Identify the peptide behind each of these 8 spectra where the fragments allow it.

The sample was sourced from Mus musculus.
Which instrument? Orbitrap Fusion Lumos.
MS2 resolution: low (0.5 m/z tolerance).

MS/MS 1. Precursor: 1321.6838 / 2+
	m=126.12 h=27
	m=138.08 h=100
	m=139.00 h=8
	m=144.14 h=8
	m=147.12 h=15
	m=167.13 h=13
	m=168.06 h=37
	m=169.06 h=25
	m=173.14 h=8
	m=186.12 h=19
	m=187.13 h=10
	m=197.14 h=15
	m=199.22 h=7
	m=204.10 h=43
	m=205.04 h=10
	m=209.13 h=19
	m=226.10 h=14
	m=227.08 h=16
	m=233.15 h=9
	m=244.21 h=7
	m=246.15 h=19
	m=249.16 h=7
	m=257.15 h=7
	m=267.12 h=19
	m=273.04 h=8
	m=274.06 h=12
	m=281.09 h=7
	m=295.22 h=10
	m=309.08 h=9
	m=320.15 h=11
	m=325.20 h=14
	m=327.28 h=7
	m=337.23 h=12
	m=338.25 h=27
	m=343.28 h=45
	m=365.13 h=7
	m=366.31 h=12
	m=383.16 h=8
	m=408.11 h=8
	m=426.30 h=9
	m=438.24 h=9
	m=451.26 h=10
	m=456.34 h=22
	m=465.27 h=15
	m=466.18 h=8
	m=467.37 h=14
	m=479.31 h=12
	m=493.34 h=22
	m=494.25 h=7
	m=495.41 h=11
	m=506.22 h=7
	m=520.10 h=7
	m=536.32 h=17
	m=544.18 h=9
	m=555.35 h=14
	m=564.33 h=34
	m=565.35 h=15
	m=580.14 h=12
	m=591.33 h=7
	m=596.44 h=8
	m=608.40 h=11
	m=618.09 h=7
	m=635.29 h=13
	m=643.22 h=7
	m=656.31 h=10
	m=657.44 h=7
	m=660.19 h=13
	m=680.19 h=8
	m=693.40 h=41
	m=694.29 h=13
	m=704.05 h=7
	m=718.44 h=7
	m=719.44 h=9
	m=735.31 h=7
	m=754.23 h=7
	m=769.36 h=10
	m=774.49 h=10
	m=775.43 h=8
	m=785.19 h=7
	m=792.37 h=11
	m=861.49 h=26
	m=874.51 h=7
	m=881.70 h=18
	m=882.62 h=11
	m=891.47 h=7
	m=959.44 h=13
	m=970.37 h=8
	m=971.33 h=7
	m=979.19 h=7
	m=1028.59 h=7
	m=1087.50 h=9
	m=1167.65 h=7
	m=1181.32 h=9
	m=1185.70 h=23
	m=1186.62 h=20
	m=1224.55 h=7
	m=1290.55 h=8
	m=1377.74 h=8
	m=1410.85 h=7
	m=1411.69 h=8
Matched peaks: 147.12 y1 +K; 246.15 y2 +V; 343.28 y3 +P; 456.34 y4 +L; 555.35 y5 +V; 891.47 y16^2+; 227.08 b2 +LL; 493.34 b4 +EH; 564.33 b5 +A; 693.40 b6 +E; 861.49 b8 +PA; 1185.70 b11 +PVQ; 1410.85 b13 +PQ; 325.20 y3-H2O; 209.13 b2-H2O; 338.25 b3-H2O; 1167.65 b11-H2O; 199.22 a2; 465.27 a4; 536.32 a5; 881.70 y8 or b16^2+; 494.25 b4 13C; 565.35 b5 13C; 694.29 b6 13C; 1186.62 b11 13C
Proposed peptides:
1. LLEHAEPAPVQPQPSS[+79.9663]PQTVLPVK - likely
2. LLEHAEPAPVQPQPS[+79.9663]SPQTVLPVK - unlikely
Protein: Ubiquitin-protein ligase E3B (Ube3b, Q9ES34); Species: Mus musculus

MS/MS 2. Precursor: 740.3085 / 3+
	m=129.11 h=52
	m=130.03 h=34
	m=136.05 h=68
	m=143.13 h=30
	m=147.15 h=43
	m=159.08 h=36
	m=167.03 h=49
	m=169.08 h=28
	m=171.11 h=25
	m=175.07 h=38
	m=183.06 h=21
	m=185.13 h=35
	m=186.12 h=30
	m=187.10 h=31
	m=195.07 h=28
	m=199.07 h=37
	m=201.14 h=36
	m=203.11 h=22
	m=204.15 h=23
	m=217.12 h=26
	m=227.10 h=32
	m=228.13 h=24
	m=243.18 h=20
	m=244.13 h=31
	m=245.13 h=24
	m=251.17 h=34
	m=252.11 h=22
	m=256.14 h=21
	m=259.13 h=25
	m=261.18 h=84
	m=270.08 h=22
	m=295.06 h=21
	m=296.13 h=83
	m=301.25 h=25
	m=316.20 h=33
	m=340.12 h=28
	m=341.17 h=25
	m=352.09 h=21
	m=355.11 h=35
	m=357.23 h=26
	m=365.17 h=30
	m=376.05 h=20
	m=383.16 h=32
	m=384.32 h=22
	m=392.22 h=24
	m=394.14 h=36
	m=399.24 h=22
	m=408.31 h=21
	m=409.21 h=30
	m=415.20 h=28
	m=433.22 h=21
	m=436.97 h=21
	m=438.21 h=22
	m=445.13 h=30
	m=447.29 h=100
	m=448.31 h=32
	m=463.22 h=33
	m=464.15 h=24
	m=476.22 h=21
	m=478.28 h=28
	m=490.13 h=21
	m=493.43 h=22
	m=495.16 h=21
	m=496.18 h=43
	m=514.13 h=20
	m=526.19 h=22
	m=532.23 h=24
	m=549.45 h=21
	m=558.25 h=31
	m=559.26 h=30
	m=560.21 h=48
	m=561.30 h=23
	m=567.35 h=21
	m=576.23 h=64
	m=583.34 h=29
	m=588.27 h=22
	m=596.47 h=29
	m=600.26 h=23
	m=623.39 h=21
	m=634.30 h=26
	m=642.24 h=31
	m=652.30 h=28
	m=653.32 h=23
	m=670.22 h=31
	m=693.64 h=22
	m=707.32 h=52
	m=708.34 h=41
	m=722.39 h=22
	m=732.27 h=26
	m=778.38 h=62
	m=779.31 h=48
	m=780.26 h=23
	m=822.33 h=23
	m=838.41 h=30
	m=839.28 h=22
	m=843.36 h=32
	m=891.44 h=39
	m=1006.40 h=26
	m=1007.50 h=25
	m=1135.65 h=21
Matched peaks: no assignments
Proposed peptides: unidentified

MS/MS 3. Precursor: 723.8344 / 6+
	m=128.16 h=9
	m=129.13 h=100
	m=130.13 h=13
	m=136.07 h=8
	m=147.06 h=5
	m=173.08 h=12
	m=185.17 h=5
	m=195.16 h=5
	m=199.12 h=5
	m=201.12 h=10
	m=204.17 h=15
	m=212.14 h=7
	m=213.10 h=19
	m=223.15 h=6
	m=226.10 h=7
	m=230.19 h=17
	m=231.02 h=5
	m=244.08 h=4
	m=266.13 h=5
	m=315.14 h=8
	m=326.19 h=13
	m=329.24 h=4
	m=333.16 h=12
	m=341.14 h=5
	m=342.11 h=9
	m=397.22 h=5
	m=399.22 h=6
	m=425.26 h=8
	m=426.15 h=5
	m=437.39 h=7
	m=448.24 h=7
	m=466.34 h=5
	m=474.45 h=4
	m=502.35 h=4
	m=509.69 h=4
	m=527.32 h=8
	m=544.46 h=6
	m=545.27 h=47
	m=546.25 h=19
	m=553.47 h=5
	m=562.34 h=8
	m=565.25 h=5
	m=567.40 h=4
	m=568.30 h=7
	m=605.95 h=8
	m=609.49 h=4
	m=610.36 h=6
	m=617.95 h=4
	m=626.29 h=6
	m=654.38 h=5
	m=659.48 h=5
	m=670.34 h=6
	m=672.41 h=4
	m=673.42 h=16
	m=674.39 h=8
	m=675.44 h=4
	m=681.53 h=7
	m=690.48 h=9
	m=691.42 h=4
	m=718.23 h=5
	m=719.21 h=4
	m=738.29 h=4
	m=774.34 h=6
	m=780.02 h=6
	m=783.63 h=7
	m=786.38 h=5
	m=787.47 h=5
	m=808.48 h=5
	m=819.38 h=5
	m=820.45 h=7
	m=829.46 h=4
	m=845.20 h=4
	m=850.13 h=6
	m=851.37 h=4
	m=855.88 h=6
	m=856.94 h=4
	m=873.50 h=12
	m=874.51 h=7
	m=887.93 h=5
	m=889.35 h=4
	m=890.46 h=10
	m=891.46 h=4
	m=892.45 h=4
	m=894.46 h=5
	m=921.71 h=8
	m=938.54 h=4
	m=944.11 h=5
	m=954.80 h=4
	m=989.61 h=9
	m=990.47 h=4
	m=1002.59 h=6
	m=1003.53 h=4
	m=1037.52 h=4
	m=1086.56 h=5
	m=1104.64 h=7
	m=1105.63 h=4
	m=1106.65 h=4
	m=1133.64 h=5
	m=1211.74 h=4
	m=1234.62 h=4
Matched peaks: 147.06 y1 +K; 204.17 y2 +G; 333.16 y3 +E; 448.24 y4 +D; 545.27 y5 +P; 673.42 y6 +K; 786.38 y7 +L; 873.50 y8 +S; 1002.59 y9 +E; 1133.64 y10 +M; 1234.62 y11 +T; 201.12 b2 +VT; 329.24 b3 +K; 654.38 b6 +PDL; 890.46 b8 +VH; 129.13 y1-H2O; 315.14 y3-H2O; 1086.56 y20-H3PO4^2+; 173.08 a2; 136.07 immonium Y; 546.25 y5 13C; 674.39 y6 13C; 874.51 y8 13C; 891.46 b8 13C; 1003.53 y9 13C
Proposed peptides:
1. VTKPDLVHQEAVDKEESYES[+79.9663]SGEHESLTMESLKPDEGK - unlikely
2. VTKPDLVHQEAVDKEESYESS[+79.9663]GEHESLTMESLKPDEGK - unlikely
3. VTKPDLVHQEAVDKEES[+79.9663]YESSGEHESLTMESLKPDEGK - unlikely
4. VTKPDLVHQEAVDKEESYESSGEHES[+79.9663]LTMESLKPDEGK - unlikely
Protein: Microtubule-associated protein 2 (Map2, P20357); Species: Mus musculus

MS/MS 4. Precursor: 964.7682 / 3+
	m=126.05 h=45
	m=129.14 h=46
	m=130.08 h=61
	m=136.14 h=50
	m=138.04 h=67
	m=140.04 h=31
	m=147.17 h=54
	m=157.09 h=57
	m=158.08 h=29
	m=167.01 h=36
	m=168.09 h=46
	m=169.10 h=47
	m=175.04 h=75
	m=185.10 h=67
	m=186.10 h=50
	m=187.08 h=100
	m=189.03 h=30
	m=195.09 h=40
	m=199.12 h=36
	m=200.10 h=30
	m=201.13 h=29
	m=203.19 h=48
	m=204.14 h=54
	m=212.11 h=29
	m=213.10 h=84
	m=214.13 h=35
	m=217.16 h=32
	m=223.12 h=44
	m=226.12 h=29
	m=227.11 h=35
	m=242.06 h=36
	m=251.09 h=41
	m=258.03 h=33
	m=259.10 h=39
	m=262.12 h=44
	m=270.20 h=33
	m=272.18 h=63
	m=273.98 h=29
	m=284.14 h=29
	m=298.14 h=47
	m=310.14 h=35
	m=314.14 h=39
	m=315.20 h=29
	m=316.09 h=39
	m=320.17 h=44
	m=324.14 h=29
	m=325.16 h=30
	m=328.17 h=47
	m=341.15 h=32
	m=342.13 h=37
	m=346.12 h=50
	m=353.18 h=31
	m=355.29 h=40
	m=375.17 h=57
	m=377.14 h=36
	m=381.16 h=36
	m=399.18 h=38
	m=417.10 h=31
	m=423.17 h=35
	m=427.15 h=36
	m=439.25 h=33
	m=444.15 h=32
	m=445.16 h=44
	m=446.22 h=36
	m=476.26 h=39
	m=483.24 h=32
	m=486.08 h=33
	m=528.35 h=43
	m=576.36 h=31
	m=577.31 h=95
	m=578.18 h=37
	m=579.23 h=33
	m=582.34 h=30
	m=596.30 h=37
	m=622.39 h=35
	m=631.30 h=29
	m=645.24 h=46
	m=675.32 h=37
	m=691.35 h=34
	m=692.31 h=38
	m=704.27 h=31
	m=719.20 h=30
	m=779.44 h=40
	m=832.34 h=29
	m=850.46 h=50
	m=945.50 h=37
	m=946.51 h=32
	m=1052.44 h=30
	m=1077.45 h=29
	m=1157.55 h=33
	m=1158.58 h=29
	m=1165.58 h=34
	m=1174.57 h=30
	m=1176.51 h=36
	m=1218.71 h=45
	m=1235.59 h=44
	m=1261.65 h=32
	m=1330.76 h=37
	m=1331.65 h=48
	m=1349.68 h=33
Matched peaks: 175.04 y1 +R; 262.12 y2 +S; 375.17 y3 +L; 577.31 y5 +SD; 692.31 y6 +D; 779.44 y7 +S; 850.46 y8 +A; 1077.45 y10 +NL; 1174.57 y11 +P; 631.30 y17^3+; 1331.65 y24^2+; 417.10 b4; 273.98 b5^2+ +E; 675.32 b6 +E; 832.34 y8-H2O; 203.19 a2; 578.18 y5 13C
Proposed peptides:
1. ETEGEEQAQLLHVSS[+79.9663]PNLASDSDLSR - possible
2. ETEGEEQAQLLHVS[+79.9663]SPNLASDSDLSR - unlikely
Protein: Potassium voltage-gated channel subfamily A member 1 (Kcna1, P16388); Species: Mus musculus

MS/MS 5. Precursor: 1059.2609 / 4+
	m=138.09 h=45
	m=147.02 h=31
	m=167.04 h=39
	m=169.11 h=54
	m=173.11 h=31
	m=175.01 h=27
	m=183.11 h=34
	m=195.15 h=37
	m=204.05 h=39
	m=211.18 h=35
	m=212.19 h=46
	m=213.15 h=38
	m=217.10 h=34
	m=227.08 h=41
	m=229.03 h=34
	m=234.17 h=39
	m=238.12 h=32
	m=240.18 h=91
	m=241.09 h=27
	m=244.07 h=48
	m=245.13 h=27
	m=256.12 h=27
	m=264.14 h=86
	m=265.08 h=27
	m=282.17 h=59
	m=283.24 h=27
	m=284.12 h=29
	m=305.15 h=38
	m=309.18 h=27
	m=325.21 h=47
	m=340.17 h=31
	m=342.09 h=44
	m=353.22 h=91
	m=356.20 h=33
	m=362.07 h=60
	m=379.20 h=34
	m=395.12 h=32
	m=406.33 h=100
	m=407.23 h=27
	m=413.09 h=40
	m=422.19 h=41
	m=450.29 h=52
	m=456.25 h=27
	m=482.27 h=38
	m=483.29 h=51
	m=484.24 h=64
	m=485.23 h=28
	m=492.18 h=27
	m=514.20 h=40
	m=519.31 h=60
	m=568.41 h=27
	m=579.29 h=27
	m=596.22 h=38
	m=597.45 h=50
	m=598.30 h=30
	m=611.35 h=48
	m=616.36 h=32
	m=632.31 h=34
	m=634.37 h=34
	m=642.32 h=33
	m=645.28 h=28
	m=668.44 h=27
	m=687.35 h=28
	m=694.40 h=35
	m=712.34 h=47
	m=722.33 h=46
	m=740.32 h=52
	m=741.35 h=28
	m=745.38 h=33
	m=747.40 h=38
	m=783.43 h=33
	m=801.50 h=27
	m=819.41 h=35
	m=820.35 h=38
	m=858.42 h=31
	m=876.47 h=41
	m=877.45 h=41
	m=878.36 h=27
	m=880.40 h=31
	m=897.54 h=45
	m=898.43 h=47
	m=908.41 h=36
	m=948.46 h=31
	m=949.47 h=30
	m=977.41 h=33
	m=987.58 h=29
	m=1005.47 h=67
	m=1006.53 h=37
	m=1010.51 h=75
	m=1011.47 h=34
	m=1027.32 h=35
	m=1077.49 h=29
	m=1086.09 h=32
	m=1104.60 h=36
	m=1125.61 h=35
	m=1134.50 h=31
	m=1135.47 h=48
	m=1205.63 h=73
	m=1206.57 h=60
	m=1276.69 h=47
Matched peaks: 147.02 y1 +K; 234.17 y2 +S; 305.15 y3 +A; 406.33 y4 +T; 519.31 y5 +L; 632.31 y6 +L; 747.40 y7 +D; 876.47 y8 +E; 1005.47 y9 +E; 1104.60 y10 +V; 1205.63 y11 +T; 1276.69 y12 +A; 1086.09 y21^2+; 1134.50 y22^2+ +P; 244.07 b2 +DQ; 483.29 b5 +PAA; 596.22 b6 +L; 877.45 b9 +PLA; 948.46 b10 +A; 987.58 y9-H2O; 579.29 b6-NH3; 407.23 y4 13C; 878.36 b9 13C; 1006.53 y9 13C
Proposed peptides:
1. DQPAALPLAAEETANLPPS[+79.9663]PPPSPASEQTATVEEDLLTASK - likely
2. DQPAALPLAAEET[+79.9663]ANLPPSPPPSPASEQTATVEEDLLTASK - unlikely
3. DQPAALPLAAEETANLPPSPPPS[+79.9663]PASEQTATVEEDLLTASK - unlikely
Protein: Microtubule-associated protein 2 (Map2, P20357); Species: Mus musculus

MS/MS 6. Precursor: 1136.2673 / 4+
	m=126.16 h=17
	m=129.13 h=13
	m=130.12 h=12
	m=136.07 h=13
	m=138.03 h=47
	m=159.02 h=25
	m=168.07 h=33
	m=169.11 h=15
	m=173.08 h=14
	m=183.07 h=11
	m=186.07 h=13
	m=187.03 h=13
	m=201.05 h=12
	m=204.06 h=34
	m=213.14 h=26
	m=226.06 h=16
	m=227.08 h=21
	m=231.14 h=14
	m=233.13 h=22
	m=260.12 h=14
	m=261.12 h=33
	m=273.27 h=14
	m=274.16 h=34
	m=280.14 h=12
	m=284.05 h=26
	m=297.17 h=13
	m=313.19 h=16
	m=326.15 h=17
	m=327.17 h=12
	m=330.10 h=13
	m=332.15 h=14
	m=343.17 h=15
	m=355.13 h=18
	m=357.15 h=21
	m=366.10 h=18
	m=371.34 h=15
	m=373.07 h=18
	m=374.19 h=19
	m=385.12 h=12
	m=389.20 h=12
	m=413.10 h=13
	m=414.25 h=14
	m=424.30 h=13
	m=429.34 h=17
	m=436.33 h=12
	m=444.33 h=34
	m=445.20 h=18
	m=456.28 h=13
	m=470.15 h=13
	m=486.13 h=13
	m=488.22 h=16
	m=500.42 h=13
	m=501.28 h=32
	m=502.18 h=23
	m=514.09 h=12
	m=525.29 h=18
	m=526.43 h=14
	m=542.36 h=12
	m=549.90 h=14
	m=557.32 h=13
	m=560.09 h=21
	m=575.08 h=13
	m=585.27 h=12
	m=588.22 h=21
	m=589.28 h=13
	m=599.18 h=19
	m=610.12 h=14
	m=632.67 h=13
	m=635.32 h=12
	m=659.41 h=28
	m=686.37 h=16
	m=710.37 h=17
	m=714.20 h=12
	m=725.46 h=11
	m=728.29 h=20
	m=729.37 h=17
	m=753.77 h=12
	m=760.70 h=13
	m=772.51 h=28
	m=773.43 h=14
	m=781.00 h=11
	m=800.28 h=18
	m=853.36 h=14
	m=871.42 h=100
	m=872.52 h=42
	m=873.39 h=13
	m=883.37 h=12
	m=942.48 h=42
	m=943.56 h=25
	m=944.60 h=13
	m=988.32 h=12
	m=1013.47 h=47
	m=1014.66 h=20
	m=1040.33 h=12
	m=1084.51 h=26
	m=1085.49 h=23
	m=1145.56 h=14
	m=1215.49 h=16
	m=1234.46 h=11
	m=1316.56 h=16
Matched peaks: no assignments
Proposed peptides: unknown

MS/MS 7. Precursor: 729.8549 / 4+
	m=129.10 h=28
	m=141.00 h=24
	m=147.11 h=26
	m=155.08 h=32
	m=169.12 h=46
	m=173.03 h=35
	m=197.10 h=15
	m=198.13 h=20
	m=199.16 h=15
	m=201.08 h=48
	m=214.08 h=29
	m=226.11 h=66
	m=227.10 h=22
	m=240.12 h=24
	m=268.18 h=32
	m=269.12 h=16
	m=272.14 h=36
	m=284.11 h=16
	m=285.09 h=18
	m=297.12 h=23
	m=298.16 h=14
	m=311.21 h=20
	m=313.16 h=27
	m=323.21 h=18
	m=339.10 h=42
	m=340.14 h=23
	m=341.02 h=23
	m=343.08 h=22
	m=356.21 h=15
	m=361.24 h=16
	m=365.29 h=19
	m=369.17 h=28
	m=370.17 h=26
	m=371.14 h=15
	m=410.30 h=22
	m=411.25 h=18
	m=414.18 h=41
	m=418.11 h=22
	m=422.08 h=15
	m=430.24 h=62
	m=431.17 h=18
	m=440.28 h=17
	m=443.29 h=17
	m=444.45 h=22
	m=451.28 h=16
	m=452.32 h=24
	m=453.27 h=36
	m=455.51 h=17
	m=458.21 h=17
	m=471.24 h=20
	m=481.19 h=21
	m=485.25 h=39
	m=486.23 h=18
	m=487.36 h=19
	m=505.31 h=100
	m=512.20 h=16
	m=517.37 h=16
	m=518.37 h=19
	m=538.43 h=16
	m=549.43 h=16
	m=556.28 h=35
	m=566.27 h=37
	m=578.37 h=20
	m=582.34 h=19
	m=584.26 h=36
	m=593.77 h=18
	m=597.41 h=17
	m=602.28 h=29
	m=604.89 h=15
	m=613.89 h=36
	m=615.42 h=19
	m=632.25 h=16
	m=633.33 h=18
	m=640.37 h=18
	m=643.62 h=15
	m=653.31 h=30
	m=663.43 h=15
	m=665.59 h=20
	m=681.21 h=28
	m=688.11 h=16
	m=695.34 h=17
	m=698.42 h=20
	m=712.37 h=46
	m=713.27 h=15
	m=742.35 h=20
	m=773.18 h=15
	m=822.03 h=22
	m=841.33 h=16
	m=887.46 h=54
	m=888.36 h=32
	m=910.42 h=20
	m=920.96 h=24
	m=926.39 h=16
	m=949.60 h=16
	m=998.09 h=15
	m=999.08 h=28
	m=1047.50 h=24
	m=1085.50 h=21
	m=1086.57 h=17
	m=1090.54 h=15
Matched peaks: no assignments
Proposed peptides: no peptide assigned

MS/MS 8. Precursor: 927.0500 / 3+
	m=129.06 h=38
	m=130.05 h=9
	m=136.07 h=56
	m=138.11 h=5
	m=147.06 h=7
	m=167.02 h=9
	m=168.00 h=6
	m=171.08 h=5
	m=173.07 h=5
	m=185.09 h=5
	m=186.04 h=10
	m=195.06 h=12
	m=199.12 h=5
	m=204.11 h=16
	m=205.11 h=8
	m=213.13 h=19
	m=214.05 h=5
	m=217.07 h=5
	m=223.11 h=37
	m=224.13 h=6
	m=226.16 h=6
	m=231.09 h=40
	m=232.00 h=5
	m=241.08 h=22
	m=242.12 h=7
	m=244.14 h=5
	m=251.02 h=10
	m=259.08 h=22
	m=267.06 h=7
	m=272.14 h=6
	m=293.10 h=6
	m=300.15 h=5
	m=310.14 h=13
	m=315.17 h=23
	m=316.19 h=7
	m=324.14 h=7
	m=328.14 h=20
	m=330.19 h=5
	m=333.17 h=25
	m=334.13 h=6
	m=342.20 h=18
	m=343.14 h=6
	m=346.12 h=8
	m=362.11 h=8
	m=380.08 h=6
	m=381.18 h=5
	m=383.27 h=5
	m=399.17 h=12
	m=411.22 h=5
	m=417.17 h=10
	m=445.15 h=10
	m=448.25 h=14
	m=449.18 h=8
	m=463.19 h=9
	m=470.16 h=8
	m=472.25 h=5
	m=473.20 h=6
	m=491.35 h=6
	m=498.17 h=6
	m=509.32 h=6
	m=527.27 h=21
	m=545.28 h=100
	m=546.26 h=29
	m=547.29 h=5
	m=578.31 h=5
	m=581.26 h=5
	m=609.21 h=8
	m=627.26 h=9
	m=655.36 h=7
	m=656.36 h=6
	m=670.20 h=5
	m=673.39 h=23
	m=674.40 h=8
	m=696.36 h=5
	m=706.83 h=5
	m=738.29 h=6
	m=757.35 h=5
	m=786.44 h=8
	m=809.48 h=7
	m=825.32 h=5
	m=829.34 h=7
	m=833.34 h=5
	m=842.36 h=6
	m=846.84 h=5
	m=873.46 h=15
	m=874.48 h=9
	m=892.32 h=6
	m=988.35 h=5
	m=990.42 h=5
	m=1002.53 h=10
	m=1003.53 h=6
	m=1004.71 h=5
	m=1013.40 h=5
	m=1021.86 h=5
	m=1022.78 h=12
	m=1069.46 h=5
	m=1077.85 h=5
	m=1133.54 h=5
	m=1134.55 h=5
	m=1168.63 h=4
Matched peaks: no assignments
Proposed peptides: no reliable match